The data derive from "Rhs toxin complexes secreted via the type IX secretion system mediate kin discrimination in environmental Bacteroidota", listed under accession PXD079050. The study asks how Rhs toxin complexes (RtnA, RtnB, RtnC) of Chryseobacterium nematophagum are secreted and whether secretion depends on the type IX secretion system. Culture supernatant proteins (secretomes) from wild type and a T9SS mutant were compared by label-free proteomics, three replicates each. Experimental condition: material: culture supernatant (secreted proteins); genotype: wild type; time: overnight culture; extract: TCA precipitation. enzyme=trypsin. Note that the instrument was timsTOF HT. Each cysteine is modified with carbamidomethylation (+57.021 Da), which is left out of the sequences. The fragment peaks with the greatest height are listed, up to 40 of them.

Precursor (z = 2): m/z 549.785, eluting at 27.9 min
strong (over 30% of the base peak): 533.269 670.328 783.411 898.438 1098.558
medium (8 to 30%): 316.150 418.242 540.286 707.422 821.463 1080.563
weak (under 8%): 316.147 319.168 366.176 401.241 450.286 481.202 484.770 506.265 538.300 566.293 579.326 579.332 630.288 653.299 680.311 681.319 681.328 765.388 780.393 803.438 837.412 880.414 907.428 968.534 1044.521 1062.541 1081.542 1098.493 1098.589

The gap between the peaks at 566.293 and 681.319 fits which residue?
Gap: 115.026 | Match: aspartate (D) | Residue mass: 115.027

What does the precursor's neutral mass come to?
Result 1097.555 Da; calc: (m/z − 1.00728) × 2.

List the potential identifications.
SIDIHDVSGR
How sure: 0.99

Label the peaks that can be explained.
y_4 418.242 | y_5 533.269 | y_6 670.328 | y_7 783.411 | y_8 898.438 | y_9++ 506.265 | b_3 316.150 | b_5 566.293 | b_6 681.319 | b_7 780.393 | y_6-NH3 653.299 | a_5 538.300 | prec 1098.558 | int. DIH 366.176 | int. DIHD 481.202

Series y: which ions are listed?
y4, y5, y6, y7, y8 and y9.

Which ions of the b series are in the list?
b3, b5, b6 and b7.